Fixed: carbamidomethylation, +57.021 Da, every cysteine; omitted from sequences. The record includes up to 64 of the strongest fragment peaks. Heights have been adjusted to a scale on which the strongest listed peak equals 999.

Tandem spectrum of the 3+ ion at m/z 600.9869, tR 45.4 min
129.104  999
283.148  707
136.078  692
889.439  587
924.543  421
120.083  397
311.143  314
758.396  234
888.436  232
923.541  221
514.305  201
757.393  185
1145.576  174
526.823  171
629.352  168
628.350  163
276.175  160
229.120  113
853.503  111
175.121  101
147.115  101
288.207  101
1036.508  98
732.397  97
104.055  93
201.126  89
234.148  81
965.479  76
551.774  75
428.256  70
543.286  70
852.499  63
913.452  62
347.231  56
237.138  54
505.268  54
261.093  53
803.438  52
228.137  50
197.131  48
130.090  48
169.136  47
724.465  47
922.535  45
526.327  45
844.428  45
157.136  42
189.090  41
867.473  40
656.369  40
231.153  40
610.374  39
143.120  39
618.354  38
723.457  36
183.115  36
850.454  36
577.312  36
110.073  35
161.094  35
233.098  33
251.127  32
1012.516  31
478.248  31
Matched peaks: 147.12 is y1, 505.27 is y5, 618.35 is y6, 732.40 is y7, 803.44 is y8, 1145.58 is y11, 844.43 is y16++, 229.12 is b2, 656.37 is b6, 867.47 is b8, 129.10 is y1-H2O, 130.09 is y1-NH3, 201.13 is a2, 104.06 is imm M
Potential peptides:
1) IDAEKVPNMANLTDAAK: 0.90
Modifications: none; Formula: C76H129N21O27S; Theoretical neutral mass: 1799.9087 Da; Precursor mass error: +16.7 ppm; Matched intensity: 23%; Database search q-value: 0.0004; Protein: ABC transporter substrate-binding protein (RAK27_12835, A0AAW9K7Y4); Protein positions: 108-124; Protein's organism: Carnobacterium maltaromaticum; Order not shown by the fragments: A3-V6, P7-N8, T13-A16

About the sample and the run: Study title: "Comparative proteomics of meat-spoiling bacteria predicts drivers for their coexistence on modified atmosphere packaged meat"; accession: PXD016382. Experimental condition: material: bacterial cells; medium: meat simulation medium; time: exponential growth phase. Proteolysis: trypsin. Instrument: Q Exactive HF-X (fragmentation by HCD).